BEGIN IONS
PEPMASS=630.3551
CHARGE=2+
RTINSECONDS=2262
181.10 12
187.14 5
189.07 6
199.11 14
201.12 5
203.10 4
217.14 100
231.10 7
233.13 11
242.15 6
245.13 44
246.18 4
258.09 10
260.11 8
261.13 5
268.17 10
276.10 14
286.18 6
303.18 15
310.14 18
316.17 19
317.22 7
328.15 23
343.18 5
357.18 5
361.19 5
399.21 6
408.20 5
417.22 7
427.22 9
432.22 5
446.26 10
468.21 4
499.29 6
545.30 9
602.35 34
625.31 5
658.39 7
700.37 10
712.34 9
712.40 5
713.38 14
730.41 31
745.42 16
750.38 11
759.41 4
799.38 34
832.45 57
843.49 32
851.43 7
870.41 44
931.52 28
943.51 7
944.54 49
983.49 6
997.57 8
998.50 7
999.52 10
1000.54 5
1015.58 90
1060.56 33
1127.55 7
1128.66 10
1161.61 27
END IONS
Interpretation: MLATLQGVEAVK [99%]
Modified residues: none; Molecular formula: C55H98N14O17S; Calculated mass: 1258.6955 Da; Share of listed intensity explained: 49%; Backbone bonds with an ion: 9 of 11; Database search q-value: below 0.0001; Residues whose order the peaks leave open: G7-V8, V11-K12
Fragment assignments: 246.18 (y_2 +VK); 317.22 (y_3 +A); 446.26 (y_4 +E); 602.35 (y_6 +GV); 730.41 (y_7 +Q); 843.49 (y_8 +L); 944.54 (y_9 +T); 1015.58 (y_10 +A); 1128.66 (y_11 +L); 245.13 (b_2 +ML); 316.17 (b_3 +A); 417.22 (b_4 +T); 712.40 (y_7-H2O); 713.38 (y_7-NH3); 997.57 (y_10-H2O); 499.29 (y_10-H2O^2); 399.21 (b_4-H2O); 217.14 (a_2); 242.15 (internal-LQ); 268.17 (internal-LAT-H2O); 286.18 (internal-LAT); 357.18 (internal-GVEA)
Likely co-fragmented peptide: MGSIASSMATFR, 2+, precursor 629.80. Ions: 189.07 (b_2); 276.10 (b_3); 625.31 (y_5); 712.34 (y_6); 799.38 (y_7); 870.41 (y_8); 983.49 (y_9); 1127.55 (y_11)

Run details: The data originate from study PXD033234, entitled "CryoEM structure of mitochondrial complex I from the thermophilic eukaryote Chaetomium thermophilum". The sample was sourced from Thermochaetoides thermophila. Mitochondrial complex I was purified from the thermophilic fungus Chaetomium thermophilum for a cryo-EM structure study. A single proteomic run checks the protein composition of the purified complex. Purified complex I reduced with TCEP, alkylated with IAA, digested on S-Trap, C18 desalted; nanoLC on 50 cm C18 column, 45 min gradient, Orbitrap Fusion Lumos data-dependent HCD. Experimental condition: material: purified mitochondrial complex I. Cleaved with trypsin. Spectra were recorded on Orbitrap Fusion Lumos using HCD fragmentation.